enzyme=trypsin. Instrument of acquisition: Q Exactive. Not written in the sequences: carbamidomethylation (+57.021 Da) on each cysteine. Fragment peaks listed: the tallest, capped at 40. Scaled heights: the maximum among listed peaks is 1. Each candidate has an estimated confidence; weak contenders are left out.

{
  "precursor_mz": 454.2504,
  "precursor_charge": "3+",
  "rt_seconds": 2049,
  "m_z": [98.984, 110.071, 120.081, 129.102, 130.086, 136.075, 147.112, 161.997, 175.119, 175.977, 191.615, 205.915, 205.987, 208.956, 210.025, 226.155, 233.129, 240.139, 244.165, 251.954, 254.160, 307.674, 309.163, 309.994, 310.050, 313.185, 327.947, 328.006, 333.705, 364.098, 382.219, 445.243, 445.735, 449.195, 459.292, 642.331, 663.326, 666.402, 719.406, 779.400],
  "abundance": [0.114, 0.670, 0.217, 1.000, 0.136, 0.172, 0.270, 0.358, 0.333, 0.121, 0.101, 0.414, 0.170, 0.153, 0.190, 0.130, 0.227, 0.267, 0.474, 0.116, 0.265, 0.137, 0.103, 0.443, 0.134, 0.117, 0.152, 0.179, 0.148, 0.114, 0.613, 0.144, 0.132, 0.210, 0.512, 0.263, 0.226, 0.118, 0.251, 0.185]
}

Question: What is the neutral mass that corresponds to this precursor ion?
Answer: 1359.729 Da, found by subtracting 1.00728 from the m/z and multiplying the difference by 3.

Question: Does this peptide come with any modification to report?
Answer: Modifications to report: none.

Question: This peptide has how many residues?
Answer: Residue count: 11.

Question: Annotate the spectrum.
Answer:
y1 +K: 147.11
y4 +PSK: 459.29
y6 +PY: 719.41
b2 +RP: 254.16
b3 +Q: 382.22
b3²⁺: 191.62
b4²⁺ +P: 240.14
b5 +Y: 642.33
y1-H2O: 129.10
y1-NH3: 130.09
int(PSK): 313.19
immonium Y: 136.08

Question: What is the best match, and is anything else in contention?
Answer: RPQPYPYPSKK
Posterior probability: 0.99
Runners-up: nothing close

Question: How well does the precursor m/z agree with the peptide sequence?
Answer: The calculated m/z comes out at 454.2506, for an error of -0.4 ppm.

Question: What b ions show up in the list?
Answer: b2, b3, b4 and b5.